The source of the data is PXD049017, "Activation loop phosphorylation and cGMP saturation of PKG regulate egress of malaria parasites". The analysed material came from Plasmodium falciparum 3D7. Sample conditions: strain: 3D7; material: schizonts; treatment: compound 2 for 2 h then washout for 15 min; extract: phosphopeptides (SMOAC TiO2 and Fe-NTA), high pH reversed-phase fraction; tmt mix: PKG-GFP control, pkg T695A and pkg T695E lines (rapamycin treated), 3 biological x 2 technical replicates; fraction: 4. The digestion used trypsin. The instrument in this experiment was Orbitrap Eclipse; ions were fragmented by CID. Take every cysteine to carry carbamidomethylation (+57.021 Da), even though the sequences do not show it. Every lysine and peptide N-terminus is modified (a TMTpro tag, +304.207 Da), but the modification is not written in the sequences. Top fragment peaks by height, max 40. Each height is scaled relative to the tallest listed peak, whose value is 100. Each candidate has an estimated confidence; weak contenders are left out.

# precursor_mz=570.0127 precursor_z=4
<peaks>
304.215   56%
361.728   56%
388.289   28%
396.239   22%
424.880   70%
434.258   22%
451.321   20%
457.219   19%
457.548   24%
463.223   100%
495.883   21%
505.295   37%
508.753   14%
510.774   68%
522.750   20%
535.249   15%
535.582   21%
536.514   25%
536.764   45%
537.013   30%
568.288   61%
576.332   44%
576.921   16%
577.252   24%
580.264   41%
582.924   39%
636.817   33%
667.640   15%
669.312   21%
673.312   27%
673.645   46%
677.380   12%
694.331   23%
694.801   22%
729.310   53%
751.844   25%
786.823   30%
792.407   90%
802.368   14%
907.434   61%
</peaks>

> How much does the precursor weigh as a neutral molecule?
The value is 2276.022 Da, the product of (m/z − 1.00728) and 4.

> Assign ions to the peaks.
451.321 (y1 +K), 304.215 (y2 2+ +R), 361.728 (y3 2+ +D), 495.883 (y9 3+), 434.258 (b1 +E), 505.295 (b2 +A), 576.332 (b3 +A), 677.380 (b4 +T), 792.407 (b5 +D), 907.434 (b6 +D), 522.750 (b7 2+ +H), 580.264 (b8 2+ +D), 694.801 (b10 2+ +ND), 396.239 (y4-H3PO4 2+), 510.774 (y6-H3PO4 2+), 568.288 (y7-H3PO4 2+), 636.817 (y8-H3PO4 2+), 694.331 (y9-H3PO4 2+), 751.844 (y10-H3PO4 2+), 802.368 (y11-H3PO4 2+), 729.310 (b11-H3PO4 2+), 786.823 (b12-H3PO4 2+)

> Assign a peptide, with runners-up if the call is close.
1) EAATDDHDNDS(+79.97)DRK | 99%